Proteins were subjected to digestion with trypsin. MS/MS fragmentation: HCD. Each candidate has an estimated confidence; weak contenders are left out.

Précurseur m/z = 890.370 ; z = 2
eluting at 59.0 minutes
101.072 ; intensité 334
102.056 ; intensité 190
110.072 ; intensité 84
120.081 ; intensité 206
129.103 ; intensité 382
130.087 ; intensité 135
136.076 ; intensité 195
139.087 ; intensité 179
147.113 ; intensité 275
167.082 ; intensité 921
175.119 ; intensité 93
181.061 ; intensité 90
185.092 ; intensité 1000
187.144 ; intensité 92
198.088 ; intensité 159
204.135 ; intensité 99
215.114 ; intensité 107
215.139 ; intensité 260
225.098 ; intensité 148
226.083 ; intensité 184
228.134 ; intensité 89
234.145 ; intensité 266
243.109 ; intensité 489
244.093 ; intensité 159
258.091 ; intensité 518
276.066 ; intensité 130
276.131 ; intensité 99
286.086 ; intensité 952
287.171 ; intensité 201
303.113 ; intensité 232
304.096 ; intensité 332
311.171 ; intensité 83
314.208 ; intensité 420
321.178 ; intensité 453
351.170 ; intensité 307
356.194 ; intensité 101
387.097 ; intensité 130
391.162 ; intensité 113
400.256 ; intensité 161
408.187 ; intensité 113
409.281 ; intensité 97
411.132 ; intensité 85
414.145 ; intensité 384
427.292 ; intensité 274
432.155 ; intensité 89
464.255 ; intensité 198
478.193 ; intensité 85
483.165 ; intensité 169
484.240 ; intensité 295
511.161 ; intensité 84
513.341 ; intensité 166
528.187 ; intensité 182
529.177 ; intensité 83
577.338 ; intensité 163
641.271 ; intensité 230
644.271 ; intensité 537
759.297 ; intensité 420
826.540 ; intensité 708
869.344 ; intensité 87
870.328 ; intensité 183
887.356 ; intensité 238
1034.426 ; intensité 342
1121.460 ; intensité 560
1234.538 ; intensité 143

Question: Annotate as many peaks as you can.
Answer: 147.113 -> y(1), 234.145 -> y(2), 321.178 -> y(3), 484.240 -> y(4), 644.271 -> y(5), 759.297 -> y(6), 887.356 -> y(7), 1034.426 -> y(8), 1121.460 -> y(9), 1234.538 -> y(10), 304.096 -> b(2), 432.155 -> b(3), 129.103 -> y(1)-18, 130.087 -> y(1)-17, 869.344 -> y(7)-18, 870.328 -> y(7)-17, 286.086 -> b(2)-18, 414.145 -> b(3)-18, 528.187 -> b(4)-18, 641.271 -> b(5)-18, 215.114 -> int. QN-28, 228.134 -> int. NL, 243.109 -> int. QN, 244.093 -> int. QD, 276.066 -> int. DC(cam), 356.194 -> int. QNL, 391.162 -> int. FQD, 411.132 -> int. C(cam)YS, 478.193 -> int. SFQD, 101.072 -> imm. Q, 102.056 -> imm. E, 120.081 -> imm. F, 136.076 -> imm. Y

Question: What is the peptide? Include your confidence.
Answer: (carb)-EMQNLSFQDC(cam)YSSK (almost certain)

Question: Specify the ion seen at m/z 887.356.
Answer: m/z 887.356 = y(7); the last 7 residues (QDCYSSK), charge 1+.